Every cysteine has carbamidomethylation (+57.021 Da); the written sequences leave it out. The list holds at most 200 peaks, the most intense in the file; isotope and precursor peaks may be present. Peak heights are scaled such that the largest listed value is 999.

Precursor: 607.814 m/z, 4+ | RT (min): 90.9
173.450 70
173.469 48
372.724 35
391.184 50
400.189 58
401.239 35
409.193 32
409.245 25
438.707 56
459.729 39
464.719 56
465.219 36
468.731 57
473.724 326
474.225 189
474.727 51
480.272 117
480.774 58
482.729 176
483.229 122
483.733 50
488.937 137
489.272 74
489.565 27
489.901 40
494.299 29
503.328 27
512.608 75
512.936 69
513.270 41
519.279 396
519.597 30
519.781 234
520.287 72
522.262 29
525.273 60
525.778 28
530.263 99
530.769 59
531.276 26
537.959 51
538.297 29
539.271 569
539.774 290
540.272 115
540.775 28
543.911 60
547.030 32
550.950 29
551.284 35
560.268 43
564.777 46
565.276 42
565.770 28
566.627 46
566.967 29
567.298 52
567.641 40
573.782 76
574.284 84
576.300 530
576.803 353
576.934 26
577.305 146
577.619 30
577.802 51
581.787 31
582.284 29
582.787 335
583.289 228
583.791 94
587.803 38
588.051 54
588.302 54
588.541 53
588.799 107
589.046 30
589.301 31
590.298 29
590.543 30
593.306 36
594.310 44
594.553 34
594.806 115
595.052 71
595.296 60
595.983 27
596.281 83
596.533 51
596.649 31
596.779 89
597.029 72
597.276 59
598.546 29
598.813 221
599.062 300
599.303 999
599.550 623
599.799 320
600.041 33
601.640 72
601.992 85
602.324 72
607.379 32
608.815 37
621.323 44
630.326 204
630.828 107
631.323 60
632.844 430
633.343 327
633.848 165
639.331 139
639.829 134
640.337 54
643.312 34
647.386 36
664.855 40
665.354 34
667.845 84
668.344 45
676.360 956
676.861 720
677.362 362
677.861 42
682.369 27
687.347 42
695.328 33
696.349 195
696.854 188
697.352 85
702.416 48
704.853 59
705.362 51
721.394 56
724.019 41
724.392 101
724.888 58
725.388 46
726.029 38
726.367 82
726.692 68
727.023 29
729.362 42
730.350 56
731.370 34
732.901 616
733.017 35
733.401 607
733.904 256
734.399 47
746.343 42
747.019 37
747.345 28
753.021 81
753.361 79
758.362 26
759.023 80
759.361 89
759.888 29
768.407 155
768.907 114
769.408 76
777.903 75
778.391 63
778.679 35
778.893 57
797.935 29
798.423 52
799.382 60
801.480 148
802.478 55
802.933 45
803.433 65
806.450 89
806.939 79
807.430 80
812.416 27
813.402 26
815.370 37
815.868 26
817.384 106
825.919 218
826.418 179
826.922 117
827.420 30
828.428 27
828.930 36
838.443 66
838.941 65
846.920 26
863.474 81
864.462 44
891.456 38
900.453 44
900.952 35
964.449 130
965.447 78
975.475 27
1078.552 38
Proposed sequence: NRDVSASSFISLNPQTGAVHATR
P(correct): 90%
Other possibilities: nothing close
Modified residues: none; Share of listed intensity explained: 55%; Cleavages seen: 8 of 22; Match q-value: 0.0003; Protein: Protocadherin gamma C4 (Pcdhgc4, Q91XX0); Protein positions: 502-524; Precursor neutral mass: 2427.227 Da
Peak annotations: 519.279 -> y10++; 576.300 -> y11++; 632.844 -> y12++; 676.360 -> y13++; 732.901 -> y14++; 488.937 -> y14+++; 537.959 -> y15+++; 595.983 -> y17+++; 643.312 -> b6; 730.350 -> b7; 817.384 -> b8; 409.193 -> b8++; 964.449 -> b9; 482.729 -> b9++; 539.271 -> b10++; 582.787 -> b11++; 639.331 -> b12++; 696.349 -> b13++; 567.298 -> y11-H2O++; 667.845 -> y13-NH3++; 724.392 -> y14-NH3++; 400.189 -> b8-H2O++; 473.724 -> b9-H2O++; 530.263 -> b10-H2O++; 573.782 -> b11-H2O++; 630.326 -> b12-H2O++; 687.347 -> b13-H2O++; 474.225 -> b9-H2O++ iso1; 474.727 -> b9-H2O++ iso2; 483.229 -> b9++ iso1; 483.733 -> b9++ iso2; 489.272 -> y14+++ iso1; 519.781 -> y10++ iso1; 520.287 -> y10++ iso2; 530.769 -> b10-H2O++ iso1; 531.276 -> b10-H2O++ iso2; 538.297 -> y15+++ iso1; 539.774 -> b10++ iso1; 540.272 -> b10++ iso2; 540.775 -> b10++ iso3; 574.284 -> b11-H2O++ iso1; 576.803 -> y11++ iso1; 577.305 -> y11++ iso2; 577.802 -> y11++ iso3; 583.289 -> b11++ iso1; 583.791 -> b11++ iso2; 630.828 -> b12-H2O++ iso1; 633.343 -> y12++ iso1; 633.848 -> y12++ iso2; 639.829 -> b12++ iso1; 640.337 -> b12++ iso2; 668.344 -> y13-NH3++ iso1; 676.861 -> y13++ iso1; 677.362 -> y13++ iso2; 677.861 -> y13++ iso3; 696.854 -> b13++ iso1; 697.352 -> b13++ iso2; 724.888 -> y14-NH3++ iso1; 725.388 -> y14-NH3++ iso2; 733.401 -> y14++ iso1; 733.904 -> y14++ iso2; 734.399 -> y14++ iso3; 965.447 -> b9 iso1

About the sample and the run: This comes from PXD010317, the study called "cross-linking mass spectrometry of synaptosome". This sample is of Mus musculus origin. Conditions of this sample: run type: fraction series; strain: C57BL/6; material: cerebellum; extract: synaptosome fraction; treatment: DSSO cross-linking; fraction: SCX fraction 19. The protease used was trypsin. Acquired on LTQ Orbitrap Elite with CID.